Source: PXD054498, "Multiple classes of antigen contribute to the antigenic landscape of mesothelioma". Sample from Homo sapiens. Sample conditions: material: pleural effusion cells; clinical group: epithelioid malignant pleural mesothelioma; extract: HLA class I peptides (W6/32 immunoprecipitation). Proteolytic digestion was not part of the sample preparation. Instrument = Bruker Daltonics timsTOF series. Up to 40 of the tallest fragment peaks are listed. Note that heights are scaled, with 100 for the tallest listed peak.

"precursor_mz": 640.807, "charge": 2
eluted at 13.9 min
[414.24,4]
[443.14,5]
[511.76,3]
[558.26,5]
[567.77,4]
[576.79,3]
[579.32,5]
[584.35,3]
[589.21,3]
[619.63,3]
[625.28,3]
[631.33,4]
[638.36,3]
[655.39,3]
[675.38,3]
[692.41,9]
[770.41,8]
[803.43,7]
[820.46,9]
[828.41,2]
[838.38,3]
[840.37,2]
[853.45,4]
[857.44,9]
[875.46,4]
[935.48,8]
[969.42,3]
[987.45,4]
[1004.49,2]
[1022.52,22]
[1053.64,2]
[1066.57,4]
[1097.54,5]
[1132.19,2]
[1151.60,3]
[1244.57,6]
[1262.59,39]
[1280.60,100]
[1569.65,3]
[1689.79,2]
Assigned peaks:
579.32	y4
692.41	y5
820.46	y6
935.48	y7
1022.52	y8
511.76	y8++
1151.60	y9
589.21	b5
987.45	b8
558.26	b9++
675.38	y5-NH3
803.43	y6-NH3
1004.49	y8-H2O
567.77	y9-NH3++
443.14	b4-H2O
840.37	b7-H2O
969.42	b8-H2O
1097.54	b9-H2O
1280.60	precursor
414.24	int. REK
Ranked matches:
  EESDQIREKF (confidence 0.99)
Modifications: none | Chemical formula: C54H85N15O21 | Share of listed intensity explained: 65% | Species: Homo sapiens | Precursor neutral mass: 1279.599 Da | Order not fixed by the main ion series: R7-E8